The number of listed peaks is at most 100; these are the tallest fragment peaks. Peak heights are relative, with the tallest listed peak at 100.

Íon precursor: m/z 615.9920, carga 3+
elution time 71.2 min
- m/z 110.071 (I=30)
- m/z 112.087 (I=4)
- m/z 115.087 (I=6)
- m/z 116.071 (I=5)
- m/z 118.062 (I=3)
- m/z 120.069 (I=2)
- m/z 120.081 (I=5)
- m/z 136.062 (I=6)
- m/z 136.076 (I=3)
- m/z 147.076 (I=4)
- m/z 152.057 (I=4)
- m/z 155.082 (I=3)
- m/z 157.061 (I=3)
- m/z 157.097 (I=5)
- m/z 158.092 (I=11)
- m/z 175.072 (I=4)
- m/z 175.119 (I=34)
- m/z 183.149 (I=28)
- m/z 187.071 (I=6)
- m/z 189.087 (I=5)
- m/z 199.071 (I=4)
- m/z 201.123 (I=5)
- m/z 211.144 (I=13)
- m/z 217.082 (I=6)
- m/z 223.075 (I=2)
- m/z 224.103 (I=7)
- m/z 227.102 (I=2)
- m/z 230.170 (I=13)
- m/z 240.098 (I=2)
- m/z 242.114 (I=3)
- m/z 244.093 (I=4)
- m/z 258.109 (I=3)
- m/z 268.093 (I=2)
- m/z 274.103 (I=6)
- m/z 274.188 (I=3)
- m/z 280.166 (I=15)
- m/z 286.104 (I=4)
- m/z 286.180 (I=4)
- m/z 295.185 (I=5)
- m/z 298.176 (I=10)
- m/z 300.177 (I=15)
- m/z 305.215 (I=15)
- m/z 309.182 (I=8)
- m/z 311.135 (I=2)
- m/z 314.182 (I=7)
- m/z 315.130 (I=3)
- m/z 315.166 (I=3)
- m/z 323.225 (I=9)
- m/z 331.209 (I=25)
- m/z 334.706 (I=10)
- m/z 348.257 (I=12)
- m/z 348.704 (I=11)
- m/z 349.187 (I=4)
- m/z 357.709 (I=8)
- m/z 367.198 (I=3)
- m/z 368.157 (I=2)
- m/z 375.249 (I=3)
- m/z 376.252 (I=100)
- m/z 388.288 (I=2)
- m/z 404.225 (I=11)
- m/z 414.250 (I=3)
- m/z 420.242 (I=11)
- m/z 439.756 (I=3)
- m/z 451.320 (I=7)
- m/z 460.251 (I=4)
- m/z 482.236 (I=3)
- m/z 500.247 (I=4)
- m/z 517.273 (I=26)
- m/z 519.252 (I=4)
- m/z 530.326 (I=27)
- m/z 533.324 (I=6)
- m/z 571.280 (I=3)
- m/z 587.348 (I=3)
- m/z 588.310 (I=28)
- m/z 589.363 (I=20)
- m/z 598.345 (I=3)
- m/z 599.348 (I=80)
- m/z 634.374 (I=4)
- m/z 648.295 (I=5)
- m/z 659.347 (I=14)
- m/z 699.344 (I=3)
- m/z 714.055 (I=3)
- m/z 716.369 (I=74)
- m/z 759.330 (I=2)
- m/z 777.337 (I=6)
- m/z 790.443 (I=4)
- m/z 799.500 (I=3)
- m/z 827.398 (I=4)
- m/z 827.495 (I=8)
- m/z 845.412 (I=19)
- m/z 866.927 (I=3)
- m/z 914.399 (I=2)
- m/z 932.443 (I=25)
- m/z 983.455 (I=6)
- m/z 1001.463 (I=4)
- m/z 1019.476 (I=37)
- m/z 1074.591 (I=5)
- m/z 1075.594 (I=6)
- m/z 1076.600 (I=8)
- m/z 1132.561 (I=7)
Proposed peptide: (tmtpro)-APGSPLSSEGAAGEGVR, very strong, 99%
Modifications: a TMTpro tag on the N-terminus
Bonds covered: 14 of 16
Species: Homo sapiens
Measured neutral mass: 1844.954 Da
Order not shown by the fragments: P2-G3, S4-P5
Assigned peaks: [(175.119, "y_1"), (274.188, "y_2"), (331.209, "y_3"), (460.251, "y_4"), (517.273, "y_5"), (588.310, "y_6"), (659.347, "y_7"), (716.369, "y_8"), (845.412, "y_9"), (932.443, "y_10"), (1019.476, "y_11"), (1132.561, "y_12"), (376.252, "b_1"), (530.326, "b_3"), (827.495, "b_6"), (158.092, "y_1-NH3"), (314.182, "y_3-NH3"), (500.247, "y_5-NH3"), (571.280, "y_6-NH3"), (699.344, "y_8-NH3"), (827.398, "y_9-H2O"), (1001.463, "y_11-H2O"), (599.348, "b_4-H2O"), (348.257, "a_1"), (799.500, "a_6"), (147.076, "SS-CO internal"), (155.082, "PG internal"), (157.061, "SS-H2O internal"), (157.097, "GV internal"), (175.072, "SS internal"), (183.149, "PL-CO internal"), (187.071, "EG internal"), (189.087, "SE-CO internal"), (199.071, "SE-H2O internal"), (201.123, "LS internal"), (211.144, "PL internal"), (217.082, "SE internal"), (224.103, "PGS-H2O internal"), (240.098, "EGA-H2O internal"), (242.114, "PGS internal"), (244.093, "GEG internal"), (258.109, "EGA internal"), (274.103, "SEG internal"), (280.166, "SPL-H2O internal"), (298.176, "SPL internal"), (315.130, "AGEG internal"), (112.087, "immonium R-NH3"), (305.215, "cleaved tag")]

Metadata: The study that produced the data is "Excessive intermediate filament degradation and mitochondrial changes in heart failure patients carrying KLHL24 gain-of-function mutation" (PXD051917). Sample source (organism): Homo sapiens. Digestion enzyme: trypsin. The spectra come from Orbitrap Exploris 480, and fragmentation was by HCD.